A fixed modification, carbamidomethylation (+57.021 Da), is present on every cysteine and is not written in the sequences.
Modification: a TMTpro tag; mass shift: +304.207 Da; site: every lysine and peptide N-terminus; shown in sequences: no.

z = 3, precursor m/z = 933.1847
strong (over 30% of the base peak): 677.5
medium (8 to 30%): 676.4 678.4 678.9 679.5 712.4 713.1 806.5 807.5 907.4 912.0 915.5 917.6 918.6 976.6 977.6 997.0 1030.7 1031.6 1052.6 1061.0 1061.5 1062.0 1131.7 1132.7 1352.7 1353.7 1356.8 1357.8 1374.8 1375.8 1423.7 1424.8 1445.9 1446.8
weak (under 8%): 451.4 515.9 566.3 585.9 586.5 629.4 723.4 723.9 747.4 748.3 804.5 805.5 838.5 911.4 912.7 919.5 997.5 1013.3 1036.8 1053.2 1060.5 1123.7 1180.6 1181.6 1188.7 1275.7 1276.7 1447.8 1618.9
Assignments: 451.4 y1, 677.5 y3, 806.5 y4, 976.6 y6, 1123.7 y7, 1180.6 y8, 1352.7 y10, 1423.7 y11, 712.4 y11^2, 997.5 y17^2, 1062.0 y18^2, 804.5 b4, 917.6 b5, 1030.7 b6, 515.9 b6^2, 1131.7 b7, 1188.7 b8, 1275.7 b9, 1374.8 b10, 1445.9 b11, 723.4 b11^2, 911.4 b15^2, 1061.0 b18^2, 1356.8 b10-H2O, 678.9 b10-H2O^2, 678.4 y3 13C, 807.5 y4 13C, 977.6 y6 13C, 1031.6 b6 13C, 1132.7 b7 13C, 1181.6 y8 13C, 1276.7 b9 13C, 1353.7 y10 13C, 1357.8 b10-H2O 13C, 1375.8 b10 13C, 1424.8 y11 13C
Best hit: LAWELLTGSVADGGFGLEPEK, probability 99%
Modified residues: only the fixed ones
Formula: C116[13C]14H203N25[15N]4O38
Theoretical neutral mass: 2796.5195 Da
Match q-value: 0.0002
Organism: Streptomyces formicae
Order not shown by the fragments: L1-W3, D12-G13, G16-L17, P19-E20

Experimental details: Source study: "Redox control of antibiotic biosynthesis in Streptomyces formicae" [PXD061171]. Organism: Streptomyces formicae. Recorded for this sample: material: whole-cell biomass; medium: SFM agar; time: 5 days growth. For digestion, trypsin was used. Spectra were acquired by CID fragmentation; the instrument was Orbitrap Eclipse. Fragments were measured at unit resolution, so match them within 0.5 m/z.